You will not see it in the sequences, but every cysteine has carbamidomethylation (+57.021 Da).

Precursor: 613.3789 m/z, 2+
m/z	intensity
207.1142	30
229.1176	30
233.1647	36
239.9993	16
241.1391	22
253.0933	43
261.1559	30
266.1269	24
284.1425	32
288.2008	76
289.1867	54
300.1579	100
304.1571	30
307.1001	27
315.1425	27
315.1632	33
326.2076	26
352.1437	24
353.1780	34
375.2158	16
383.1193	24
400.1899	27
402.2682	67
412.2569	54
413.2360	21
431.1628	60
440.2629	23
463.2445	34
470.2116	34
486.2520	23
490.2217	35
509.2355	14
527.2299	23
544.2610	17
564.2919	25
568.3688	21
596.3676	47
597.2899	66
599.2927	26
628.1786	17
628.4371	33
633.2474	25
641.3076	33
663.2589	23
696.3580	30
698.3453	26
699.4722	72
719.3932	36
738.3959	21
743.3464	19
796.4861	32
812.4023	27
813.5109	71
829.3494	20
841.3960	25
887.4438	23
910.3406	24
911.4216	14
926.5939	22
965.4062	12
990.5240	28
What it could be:
1. DALLNALLLAAK | 0.99
PTMs: none; Calculated monoisotopic mass: 1224.7442 Da; Error: -0.8 ppm; Backbone bonds with an ion: 6 of 11; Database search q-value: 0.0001; Order not fixed by the main ion series: D1-L3, A10-K12
Interpreted peaks:
289.1867,y3
402.2682,y4
628.4371,y6
699.4722,y7
813.5109,y8
926.5939,y9
300.1579,b3
413.2360,b4
796.4861,y8-NH3

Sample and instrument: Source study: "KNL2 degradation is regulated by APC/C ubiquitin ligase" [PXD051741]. The sample was taken from Arabidopsis thaliana. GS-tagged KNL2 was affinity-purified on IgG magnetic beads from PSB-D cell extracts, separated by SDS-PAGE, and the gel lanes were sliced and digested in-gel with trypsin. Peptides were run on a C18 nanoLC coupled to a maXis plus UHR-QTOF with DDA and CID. Recorded for this sample: extract: IgG bead affinity purification, in-gel tryptic digest. Protease for the digest: trypsin. Mass spectrometer: maXis.